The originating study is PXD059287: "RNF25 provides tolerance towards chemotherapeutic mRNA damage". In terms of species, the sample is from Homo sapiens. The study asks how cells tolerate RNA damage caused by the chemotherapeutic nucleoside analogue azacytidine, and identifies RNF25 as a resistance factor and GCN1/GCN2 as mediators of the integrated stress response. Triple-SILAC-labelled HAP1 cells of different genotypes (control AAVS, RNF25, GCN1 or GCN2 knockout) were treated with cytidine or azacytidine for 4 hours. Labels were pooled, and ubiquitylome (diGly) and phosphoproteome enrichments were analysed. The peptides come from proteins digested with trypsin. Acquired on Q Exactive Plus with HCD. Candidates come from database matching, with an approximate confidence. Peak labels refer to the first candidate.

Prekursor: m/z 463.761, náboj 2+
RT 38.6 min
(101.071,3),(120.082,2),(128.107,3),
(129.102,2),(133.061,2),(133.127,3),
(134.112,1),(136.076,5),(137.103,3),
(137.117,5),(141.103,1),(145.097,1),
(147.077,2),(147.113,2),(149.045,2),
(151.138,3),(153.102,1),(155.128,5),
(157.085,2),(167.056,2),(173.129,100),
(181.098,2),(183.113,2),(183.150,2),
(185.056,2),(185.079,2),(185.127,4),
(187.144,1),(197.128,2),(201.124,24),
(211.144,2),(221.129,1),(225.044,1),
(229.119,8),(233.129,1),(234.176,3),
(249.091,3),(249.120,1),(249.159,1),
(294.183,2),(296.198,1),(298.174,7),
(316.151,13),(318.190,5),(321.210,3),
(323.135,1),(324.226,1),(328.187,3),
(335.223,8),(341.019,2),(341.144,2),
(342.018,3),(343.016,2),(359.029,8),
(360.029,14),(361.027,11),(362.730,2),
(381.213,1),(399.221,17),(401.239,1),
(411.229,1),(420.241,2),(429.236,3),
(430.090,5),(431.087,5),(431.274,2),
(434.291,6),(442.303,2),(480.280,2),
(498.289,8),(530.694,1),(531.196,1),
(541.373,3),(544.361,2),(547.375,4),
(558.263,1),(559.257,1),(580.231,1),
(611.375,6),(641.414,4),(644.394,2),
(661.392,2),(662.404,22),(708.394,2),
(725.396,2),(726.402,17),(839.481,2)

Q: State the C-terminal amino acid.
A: Lysine (K)

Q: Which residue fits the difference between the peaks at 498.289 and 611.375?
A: Here the gap is 113.086, a match for leucine or isoleucine (L/I) with its residue mass of 113.084.

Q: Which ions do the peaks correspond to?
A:
ion	m/z
y1-H2O	133.127
y1-NH3	134.112
y1	151.138
a2	173.129
b2-H2O	183.113
b2	201.124
int LD	229.119
y2-CH4SO	234.176
int TM[Oxidation]	249.091
y2	298.174
b3	316.151
int DLV	328.187
y3-CH4SO	335.223
y3-H2O	381.213
y3	399.221
a4	401.239
b4	429.236
y4-CH4SO	434.291
y4-H2O	480.280
y4	498.289
y5-CH4SO	547.375
y5	611.375
y6-CH4SO	662.404
y6-H2O	708.394
y6	726.402
y7	839.481

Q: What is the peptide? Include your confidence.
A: SLDLVTM[Oxidation]K[Label:2H(4)]
ID confidence: 0.99

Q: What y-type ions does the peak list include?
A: y1, y2, y3, y4, y5, y6 and y7.